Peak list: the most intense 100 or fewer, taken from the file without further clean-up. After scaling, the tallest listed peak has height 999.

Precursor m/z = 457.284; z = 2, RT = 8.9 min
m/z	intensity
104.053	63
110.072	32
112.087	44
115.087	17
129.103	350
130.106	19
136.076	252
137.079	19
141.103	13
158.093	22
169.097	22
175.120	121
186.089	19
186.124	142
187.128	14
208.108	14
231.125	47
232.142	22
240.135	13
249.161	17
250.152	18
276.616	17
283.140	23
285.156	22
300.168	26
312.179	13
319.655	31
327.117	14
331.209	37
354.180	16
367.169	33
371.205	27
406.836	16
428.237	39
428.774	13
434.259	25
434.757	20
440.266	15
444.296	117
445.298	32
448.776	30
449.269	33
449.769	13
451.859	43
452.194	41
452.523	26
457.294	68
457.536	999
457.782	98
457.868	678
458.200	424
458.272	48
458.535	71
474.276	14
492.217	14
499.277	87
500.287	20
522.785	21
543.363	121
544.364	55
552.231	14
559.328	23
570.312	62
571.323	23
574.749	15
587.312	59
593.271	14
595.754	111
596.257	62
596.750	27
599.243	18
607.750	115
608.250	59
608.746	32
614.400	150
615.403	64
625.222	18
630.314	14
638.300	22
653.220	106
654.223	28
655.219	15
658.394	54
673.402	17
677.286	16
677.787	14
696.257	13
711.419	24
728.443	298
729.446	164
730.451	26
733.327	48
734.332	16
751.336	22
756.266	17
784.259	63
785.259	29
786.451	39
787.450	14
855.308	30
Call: GKNAVIVGR
Assignment confidence: moderate
Lower-ranked matches: GKNAVLVGR (very low)
These differ only by I and L, which have the same mass.
Fragment matches under the best match: 175.120: y1 +R | 232.142: y2 +G | 331.209: y3 +V | 444.296: y4 +I | 543.363: y5 +V | 614.400: y6 +A | 728.443: y7 +N | 428.774: y8(2+) +K | 186.124: b2 +GK | 300.168: b3 +N | 371.205: b4 +A | 158.093: y1-NH3 | 711.419: y7-NH3 | 169.097: b2-NH3 | 283.140: b3-NH3 | 354.180: b4-NH3 | 285.156: internal NAV | 112.087: Imm-R-NH3 | 187.128: b2 iso1 | 445.298: y4 iso1 | 544.364: y5 iso1 | 615.403: y6 iso1 | 729.446: y7 iso1 | 730.451: y7 iso2

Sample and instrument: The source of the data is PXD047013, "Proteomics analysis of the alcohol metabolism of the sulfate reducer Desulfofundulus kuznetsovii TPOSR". Derived from Desulfofundulus sp. TPOSR. Experimental condition: strain: TPOSR (DSM 110707); genome: GCF_011393055.1; material: cells; treatment: lactate (20 mM) as electron donor; time: mid-exponential phase. The proteins had been digested by trypsin. For these measurements the instrument was Orbitrap Exploris 480 and fragmentation was done by HCD.